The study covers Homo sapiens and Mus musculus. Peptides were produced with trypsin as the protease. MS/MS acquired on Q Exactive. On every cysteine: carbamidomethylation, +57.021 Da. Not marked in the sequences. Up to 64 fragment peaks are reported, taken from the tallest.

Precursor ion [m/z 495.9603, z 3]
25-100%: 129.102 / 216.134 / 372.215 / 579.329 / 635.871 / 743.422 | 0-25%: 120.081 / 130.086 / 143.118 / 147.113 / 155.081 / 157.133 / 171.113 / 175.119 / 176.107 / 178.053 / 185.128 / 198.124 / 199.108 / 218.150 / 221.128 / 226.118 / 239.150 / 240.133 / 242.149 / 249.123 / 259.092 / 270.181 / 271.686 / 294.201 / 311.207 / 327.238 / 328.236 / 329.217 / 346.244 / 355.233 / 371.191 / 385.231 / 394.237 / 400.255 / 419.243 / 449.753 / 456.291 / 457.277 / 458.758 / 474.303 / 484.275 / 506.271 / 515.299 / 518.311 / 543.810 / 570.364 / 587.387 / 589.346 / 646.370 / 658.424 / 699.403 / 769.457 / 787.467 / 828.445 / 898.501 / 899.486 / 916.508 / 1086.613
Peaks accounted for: 147.113: y1 +K, 218.150: y2 +A, 346.244: y3 +K, 474.303: y4 +Q, 587.387: y5 +L, 658.424: y6 +A, 787.467: y7 +E, 394.237: y7(2+), 916.508: y8 +E, 458.758: y8(2+), 515.299: y9(2+) +L, 1086.613: y10 +G, 543.810: y10(2+), 579.329: y11(2+) +A, 635.871: y12(2+) +L, 216.134: b2 +SK, 329.217: b3 +L, 400.255: b4 +A, 457.277: b5 +G, 570.364: b6 +L, 699.403: b7 +E, 828.445: b8 +E, 899.486: b9 +A, 129.102: y1-H2O, 130.086: y1-NH3, 328.236: y3-H2O, 456.291: y4-H2O, 769.457: y7-H2O, 385.231: y7-H2O(2+), 898.501: y8-H2O, 449.753: y8-H2O(2+), 198.124: b2-H2O, 199.108: b2-NH3, 311.207: b3-H2O, 143.118: internal GL-CO, 157.133: internal LA-CO, 171.113: internal GL, 185.128: internal LA, 242.149: internal LQ, 259.092: internal EE, 355.233: internal LAGL, 371.191: internal AGLE
Possible identities:
1. SKLAGLEEALQKAK 0.99
Mods: none
Formula: C65H116N18O21
Precursor error: +1.9 ppm
Cleavages seen: 12 of 13
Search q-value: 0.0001
Observed mass: 1484.859 Da
Residues whose order the peaks leave open: S1-K2